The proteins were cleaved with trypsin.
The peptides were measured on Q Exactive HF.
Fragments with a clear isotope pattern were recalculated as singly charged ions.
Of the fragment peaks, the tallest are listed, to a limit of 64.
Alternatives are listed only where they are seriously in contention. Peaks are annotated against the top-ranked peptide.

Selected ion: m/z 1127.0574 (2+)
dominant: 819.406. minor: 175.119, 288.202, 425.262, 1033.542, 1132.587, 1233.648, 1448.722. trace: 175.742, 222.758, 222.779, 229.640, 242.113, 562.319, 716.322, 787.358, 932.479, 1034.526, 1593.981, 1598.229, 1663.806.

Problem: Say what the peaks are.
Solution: 175.119 y1, 288.202 y2, 425.262 y3, 562.319 y4, 716.322 b9-18, 787.358 b10-18, 819.406 y6, 932.479 y7, 1033.542 y8, 1132.587 y9, 1233.648 y10, 1448.722 y12, 1663.806 y15

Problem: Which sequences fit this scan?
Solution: ATGTTGTGSASQTVTIPC[Carbamidomethyl]HHIR
Certainty: 99%

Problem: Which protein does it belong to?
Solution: Translation elongation factor IF5A C-terminal domain-containing protein (SMACR_01601, A0A8S8ZZ67), residues 20 to 41.

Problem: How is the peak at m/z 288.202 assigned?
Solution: Identity of m/z 288.202: y2 - the last 2 residues (IR), charge 1+.